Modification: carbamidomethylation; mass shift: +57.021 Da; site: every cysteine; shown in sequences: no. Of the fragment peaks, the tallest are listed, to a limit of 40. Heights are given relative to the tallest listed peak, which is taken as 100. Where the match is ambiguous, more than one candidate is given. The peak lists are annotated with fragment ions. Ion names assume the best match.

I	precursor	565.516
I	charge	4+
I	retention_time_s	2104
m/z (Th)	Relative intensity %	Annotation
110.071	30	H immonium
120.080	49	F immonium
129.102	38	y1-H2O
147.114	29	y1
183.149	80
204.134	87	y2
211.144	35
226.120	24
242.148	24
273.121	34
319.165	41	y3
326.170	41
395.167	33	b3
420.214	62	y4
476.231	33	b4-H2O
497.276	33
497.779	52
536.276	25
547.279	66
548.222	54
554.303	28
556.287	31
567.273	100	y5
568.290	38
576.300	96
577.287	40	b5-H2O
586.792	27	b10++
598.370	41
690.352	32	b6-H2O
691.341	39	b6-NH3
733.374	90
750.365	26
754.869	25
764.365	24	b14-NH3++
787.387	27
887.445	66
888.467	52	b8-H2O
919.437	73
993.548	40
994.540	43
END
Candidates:
* EQHVTLPTHEVGESM(+15.99)FTDGK selected as M+1 (good)
Chemical formula: C96H148N26O35S; Theoretical neutral mass: 2257.0321 Da; Share of listed intensity explained: 40%; Backbone bonds with an ion: 7 of 19; Precursor neutral mass: 2258.035 Da (M+1 peak); Order not fixed by the main ion series: E1-H3, V4-E10, V11-M15

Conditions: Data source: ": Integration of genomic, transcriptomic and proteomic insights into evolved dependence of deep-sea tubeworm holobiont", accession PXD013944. Peptides were produced with trypsin as the protease. The mass spectrometer was LTQ Orbitrap.